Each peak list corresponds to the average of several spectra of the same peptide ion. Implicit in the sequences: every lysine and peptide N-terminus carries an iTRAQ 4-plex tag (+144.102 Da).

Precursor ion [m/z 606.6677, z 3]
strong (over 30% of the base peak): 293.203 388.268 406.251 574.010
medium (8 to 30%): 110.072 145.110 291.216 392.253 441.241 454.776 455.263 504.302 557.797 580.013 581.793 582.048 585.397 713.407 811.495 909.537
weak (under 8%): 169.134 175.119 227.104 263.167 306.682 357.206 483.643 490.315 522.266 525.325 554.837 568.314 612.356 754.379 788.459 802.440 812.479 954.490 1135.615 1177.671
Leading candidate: VKS[+79.9663]PEPVTSHPK (prob. 0.99)
Modified residues: phosphorylation on S3
Elemental formula: C70[13C]9H133N19[15N]3O24P
Bonds covered: 8 of 11
Residues whose order the peaks leave open: V1-S3, P4-E5
Interpreted peaks:
388.268	y2
406.251	b5-H3PO4²⁺
574.010	precursor-H3PO4³⁺
293.203	b3-H3PO4²⁺
455.263	y7²⁺
110.072	imm H
909.537	y7
585.397	b3-H3PO4
454.776	b6-H3PO4²⁺
713.407	y5
145.110	whole tag
811.495	b5-H3PO4
291.216	y1
504.302	b7-H3PO4²⁺
357.206	y5²⁺
525.325	y3
568.314	y9²⁺
612.356	y4
263.167	y3²⁺
227.104	int PE
1135.615	y9
522.266	int PVTSH
306.682	y4²⁺
812.479	y6
554.837	b8-H3PO4²⁺

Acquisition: The sample originates from Mus musculus. Ions fragmented via HCD.